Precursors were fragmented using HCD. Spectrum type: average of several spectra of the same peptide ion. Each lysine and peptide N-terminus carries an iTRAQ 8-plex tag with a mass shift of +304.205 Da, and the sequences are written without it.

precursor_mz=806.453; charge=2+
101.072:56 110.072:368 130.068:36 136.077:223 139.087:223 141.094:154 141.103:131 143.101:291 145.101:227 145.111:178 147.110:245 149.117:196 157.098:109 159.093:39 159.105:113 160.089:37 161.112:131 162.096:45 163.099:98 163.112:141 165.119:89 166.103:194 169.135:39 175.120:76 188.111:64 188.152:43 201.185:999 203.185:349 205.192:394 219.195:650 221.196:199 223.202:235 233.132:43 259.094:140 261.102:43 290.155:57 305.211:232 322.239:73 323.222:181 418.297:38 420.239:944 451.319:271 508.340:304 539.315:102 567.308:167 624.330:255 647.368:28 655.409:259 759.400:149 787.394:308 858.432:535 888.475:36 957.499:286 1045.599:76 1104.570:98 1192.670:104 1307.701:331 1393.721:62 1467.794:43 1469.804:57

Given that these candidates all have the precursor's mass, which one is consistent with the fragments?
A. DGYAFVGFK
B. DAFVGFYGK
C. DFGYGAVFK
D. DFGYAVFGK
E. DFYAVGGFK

D fits best.

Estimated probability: 0.99
Ions assigned: 451.319 y1 | 508.340 y2 | 655.409 y3 | 1045.599 y7 | 1192.670 y8 | 420.239 b1 | 567.308 b2 | 624.330 b3 | 787.394 b4 | 858.432 b5 | 957.499 b6 | 1104.570 b7 | 539.315 a2 | 759.400 a4 | 136.077 immonium Y | 305.211 intact tag